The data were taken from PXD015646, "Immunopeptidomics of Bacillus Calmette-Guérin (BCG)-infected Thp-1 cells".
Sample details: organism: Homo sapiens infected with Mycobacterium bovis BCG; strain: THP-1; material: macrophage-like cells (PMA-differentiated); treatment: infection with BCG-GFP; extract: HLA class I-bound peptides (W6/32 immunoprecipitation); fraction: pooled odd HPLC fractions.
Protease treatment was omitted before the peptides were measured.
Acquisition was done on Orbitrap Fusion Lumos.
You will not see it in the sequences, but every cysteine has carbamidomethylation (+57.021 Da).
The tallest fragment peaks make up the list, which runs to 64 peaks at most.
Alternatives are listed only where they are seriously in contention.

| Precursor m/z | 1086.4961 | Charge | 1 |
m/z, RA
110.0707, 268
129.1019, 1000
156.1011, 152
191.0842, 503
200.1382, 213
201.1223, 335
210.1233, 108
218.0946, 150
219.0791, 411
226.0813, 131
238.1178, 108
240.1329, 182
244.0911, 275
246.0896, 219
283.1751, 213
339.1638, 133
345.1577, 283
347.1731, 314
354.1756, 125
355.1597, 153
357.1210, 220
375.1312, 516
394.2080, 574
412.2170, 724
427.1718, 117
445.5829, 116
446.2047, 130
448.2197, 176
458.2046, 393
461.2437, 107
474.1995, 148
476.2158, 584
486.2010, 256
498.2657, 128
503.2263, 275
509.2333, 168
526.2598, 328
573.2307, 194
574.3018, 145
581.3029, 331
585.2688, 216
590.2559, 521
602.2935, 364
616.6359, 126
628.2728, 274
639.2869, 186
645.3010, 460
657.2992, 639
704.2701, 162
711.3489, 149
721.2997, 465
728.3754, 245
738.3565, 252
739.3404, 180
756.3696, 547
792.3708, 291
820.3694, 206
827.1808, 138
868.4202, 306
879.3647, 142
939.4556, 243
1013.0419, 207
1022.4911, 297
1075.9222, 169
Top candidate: M[Oxidation]AKENMVTF
How sure: confident, 99%
Monoisotopic mass: 1085.4886 Da; Precursor mass error: +0.2 ppm; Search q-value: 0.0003; Order not shown by the fragments: T8-F9
Peak identities: a2 = 191.0842; b2 = 219.0791; b3-CH4SO = 283.1751; internal-NMV = 345.1577; b3 = 347.1731; internal-ENM-H2O = 357.1210; internal-ENM = 375.1312; b4-CH4SO = 412.2170; internal-NMVT = 446.2047; a4 = 448.2197; b4-H2O = 458.2046; internal-ENMV = 474.1995; b4 = 476.2158; internal-KENM = 503.2263; b5-CH4SO = 526.2598; b5-NH3 = 573.2307; b5 = 590.2559; b6-CH4SO = 657.2992; b6-NH3 = 704.2701; b6 = 721.2997; b7-CH4SO = 756.3696; a7 = 792.3708; b7 = 820.3694; y7 = 868.4202; y8 = 939.4556; precursor-CH4SO = 1022.4911